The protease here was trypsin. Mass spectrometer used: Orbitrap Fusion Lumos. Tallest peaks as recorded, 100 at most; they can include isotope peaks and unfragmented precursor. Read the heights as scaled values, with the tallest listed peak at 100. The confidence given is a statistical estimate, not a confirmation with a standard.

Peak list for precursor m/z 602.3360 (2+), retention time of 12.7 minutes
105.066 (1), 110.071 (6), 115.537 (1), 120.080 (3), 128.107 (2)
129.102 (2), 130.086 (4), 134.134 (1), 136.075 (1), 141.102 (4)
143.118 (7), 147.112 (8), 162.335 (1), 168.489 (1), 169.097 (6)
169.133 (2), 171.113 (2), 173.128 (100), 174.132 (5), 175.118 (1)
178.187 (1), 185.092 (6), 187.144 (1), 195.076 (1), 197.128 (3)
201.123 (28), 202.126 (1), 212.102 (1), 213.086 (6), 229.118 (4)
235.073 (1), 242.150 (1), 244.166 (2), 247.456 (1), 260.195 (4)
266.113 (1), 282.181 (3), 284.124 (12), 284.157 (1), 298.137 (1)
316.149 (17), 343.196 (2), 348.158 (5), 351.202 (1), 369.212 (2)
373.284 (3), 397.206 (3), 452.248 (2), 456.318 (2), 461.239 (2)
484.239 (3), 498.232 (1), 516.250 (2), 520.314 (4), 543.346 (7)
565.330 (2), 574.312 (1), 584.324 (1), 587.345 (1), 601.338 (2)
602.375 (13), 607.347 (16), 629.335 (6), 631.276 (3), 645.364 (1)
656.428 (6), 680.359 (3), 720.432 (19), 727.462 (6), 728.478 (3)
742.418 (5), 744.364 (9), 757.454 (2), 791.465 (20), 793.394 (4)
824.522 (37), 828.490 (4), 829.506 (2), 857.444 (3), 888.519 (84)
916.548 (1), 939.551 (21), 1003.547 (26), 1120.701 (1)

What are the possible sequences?
SIDPALSM(+15.99)LIK [almost certain]

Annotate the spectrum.
a(2) (173.128), y(8) (888.519), y(8)-CH4SO (824.522), b(2) (201.123), y(9) (1003.547), y(9)-CH4SO (939.551), y(7) (791.465), y(6) (720.432), b(3) (316.149), y(5) (607.347), internal DPA (284.124), y(1) (147.112), y(5)-CH4SO (543.346), internal DP (213.086), internal PA (169.097), y(6)-CH4SO (656.428), internal DP-CO (185.092), internal PALSM(+15.99)L (629.335), internal LSM(+15.99) (348.158), a(2) iso1 (174.132), y(2) (260.195), y(1)-NH3 (130.086), y(4) (520.314), internal ID (229.118), internal PA-CO (141.102), internal IDPA (397.206), b(5) (484.239), internal PAL (282.181), y(3) (373.284), y(1)-H2O (129.102), internal LSM(+15.99)L (461.239), internal PALS (369.212), internal PALSM(+15.99) (516.250), y(4)-CH4SO (456.318), b(2) iso1 (202.126), b(3)-H2O (298.137), internal SM(+15.99) (235.073)

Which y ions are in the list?
y1, y2, y3, y4, y5, y6, y7, y8 and y9.

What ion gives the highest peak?
m/z 173.128 corresponds to a(2), i.e. the first 2 residues (SI), charge 1+, minus CO.

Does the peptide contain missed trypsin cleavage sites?
No site was missed.

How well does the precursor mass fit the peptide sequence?
The calculated m/z equals 602.3363; accordingly, the error equals -0.5 ppm.